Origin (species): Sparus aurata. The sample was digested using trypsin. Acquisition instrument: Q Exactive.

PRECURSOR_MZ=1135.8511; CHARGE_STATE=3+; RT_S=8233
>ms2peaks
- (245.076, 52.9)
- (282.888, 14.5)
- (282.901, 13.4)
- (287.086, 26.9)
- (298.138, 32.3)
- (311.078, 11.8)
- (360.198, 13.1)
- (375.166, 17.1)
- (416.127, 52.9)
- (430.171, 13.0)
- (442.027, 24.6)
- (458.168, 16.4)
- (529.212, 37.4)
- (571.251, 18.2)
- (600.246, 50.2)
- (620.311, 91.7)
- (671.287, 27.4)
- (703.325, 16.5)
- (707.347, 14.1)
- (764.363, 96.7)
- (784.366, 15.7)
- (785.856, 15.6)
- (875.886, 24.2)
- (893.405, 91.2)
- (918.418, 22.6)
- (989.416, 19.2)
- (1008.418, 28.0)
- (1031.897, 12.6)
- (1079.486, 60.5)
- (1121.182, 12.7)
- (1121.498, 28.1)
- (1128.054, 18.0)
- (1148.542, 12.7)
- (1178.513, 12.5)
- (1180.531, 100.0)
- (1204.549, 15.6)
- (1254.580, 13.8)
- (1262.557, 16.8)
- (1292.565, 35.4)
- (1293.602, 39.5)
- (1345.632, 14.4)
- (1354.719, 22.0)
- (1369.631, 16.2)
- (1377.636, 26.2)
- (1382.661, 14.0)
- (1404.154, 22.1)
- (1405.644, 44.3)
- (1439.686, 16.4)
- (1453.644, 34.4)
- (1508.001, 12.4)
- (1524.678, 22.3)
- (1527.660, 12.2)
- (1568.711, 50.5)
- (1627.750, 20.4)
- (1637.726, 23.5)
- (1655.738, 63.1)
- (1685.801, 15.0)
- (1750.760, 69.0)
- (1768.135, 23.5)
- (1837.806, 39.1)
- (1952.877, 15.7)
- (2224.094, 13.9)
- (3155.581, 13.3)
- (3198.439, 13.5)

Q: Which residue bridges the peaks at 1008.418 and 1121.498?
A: Between the peaks lies a gap of 113.080, matching leucine or isoleucine (L/I), for which the residue mass is 113.084.

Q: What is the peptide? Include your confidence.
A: FDNTNRMELGNLYSPEAC[+57.0215]LTWEGSPYQGR
Probability: 0.99
Competing matches: -

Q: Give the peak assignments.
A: 298.138: internal PEA, 360.198: y3, 375.166: internal C[+57.0215]LT, 458.168: internal PEAC[+57.0215], 571.251: internal PEAC[+57.0215]L, 620.311: y5, 703.325: b12²⁺, 707.347: y6, 764.363: y7, 875.886: y15²⁺, 893.405: y8, 1008.418: b8, 1079.486: y9, 1121.498: b9, 1178.513: b10, 1180.531: y10, 1292.565: b11, 1293.602: y11, 1405.644: b12, 1453.644: y12, 1524.678: y13, 1568.711: b13, 1627.750: a14, 1637.726: b14-H2O, 1655.738: b14, 1750.760: y15, 1837.806: y16, 1952.877: b17

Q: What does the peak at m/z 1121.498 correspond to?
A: The peak at m/z 1121.498 comes from b9, that is, the first 9 residues (FDNTNRMEL), charge 1+.

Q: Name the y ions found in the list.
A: y3, y5, y6, y7, y8, y9, y10, y11, y12, y13, y15 and y16.

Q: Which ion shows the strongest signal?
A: Peak at m/z 1180.531, assigned y10: the last 10 residues (TWEGSPYQGR), charge 1+.

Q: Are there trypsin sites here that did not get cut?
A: 1, C-terminal to R6.